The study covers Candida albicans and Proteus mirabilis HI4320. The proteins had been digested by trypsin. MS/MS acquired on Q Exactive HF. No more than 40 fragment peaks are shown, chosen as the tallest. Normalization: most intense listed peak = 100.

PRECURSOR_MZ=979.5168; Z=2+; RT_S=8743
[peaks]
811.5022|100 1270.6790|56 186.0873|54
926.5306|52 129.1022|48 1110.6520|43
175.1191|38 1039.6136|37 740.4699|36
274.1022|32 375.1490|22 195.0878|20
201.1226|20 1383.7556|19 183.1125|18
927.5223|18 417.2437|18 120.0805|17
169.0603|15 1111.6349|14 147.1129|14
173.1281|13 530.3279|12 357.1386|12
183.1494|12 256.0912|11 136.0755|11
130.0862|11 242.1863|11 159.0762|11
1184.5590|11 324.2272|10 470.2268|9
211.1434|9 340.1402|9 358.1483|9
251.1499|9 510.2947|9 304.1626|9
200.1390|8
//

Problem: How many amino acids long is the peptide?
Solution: Residue count: 18.

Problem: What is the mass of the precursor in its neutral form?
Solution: By the relation M = (m/z − 1.00728) × 2, M is 1957.019 Da.

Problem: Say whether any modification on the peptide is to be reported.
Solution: Yes. On the peptide: carbamidomethylation on C8.

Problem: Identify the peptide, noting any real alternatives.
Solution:
* VTTGDTLC[+57.0215]AIDAPIILER (0.99)

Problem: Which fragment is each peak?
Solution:
y7	811.5022
y11	1270.6790
y8	926.5306
y10	1110.6520
y1	175.1191
y9	1039.6136
y6	740.4699
internal-TGD	274.1022
internal-TTGD	375.1490
b2	201.1226
y12	1383.7556
b2-H2O	183.1125
y3	417.2437
a2	173.1281
y4	530.3279
internal-PI-CO	183.1494
internal-TGD-H2O	256.0912
internal-TG	159.0762
internal-PII	324.2272
internal-PI	211.1434
y2	304.1626

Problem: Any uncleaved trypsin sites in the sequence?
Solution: No.

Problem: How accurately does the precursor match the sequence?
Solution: Against the calculated m/z of 979.5168, the error is 0.0 ppm.

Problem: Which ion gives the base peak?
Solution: The peak at m/z 811.5022 is the ion y7, which here means the last 7 residues (APIILER), charge 1+.

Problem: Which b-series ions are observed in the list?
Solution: b2.